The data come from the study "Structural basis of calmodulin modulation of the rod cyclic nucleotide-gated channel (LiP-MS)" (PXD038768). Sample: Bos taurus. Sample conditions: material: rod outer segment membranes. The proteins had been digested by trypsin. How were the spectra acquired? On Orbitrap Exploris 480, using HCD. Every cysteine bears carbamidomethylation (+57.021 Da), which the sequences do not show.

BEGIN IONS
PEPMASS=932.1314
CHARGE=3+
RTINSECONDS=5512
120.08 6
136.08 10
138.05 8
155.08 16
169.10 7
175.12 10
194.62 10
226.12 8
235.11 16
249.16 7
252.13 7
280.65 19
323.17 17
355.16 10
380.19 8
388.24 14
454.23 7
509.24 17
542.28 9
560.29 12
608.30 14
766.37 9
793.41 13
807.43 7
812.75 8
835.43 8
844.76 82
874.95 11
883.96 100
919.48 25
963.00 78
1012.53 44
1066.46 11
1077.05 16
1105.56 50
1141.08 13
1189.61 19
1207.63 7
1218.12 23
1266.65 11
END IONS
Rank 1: DFPGPAGEVSAPGPGVVSTAVVQDGDGRR (prob. 0.99)
Mods: none
Formula: C119H188N36O42
Mass error: +1.5 ppm
From protein: Protein 4.1 (EPB41L2, A0A3Q1LWK1)
Residues: 554-582
Order not shown by the fragments: D1-F2, G13-D24, G25-D26, G27-R28
Matched peaks:
120.08  F immonium
155.08  int PG
169.10  int PA
175.12  y1
194.62  y3^2
226.12  int GPA
235.11  a2
252.13  int PGP
280.65  y5^2
323.17  int PGPA
355.16  int PAGE
380.19  int PGPAG
388.24  y3
454.23  int PAGEV
509.24  int PGPAGE
542.28  y5-18
560.29  y5
835.43  y17^2
844.76  y27^3
874.95  y18-18^2
883.96  y18^2
919.48  y19^2
963.00  y20^2
1012.53  y21^2
1077.05  y22^2
1105.56  y23^2
1141.08  y24^2
1189.61  y25^2
1218.12  y26^2
1266.65  y27^2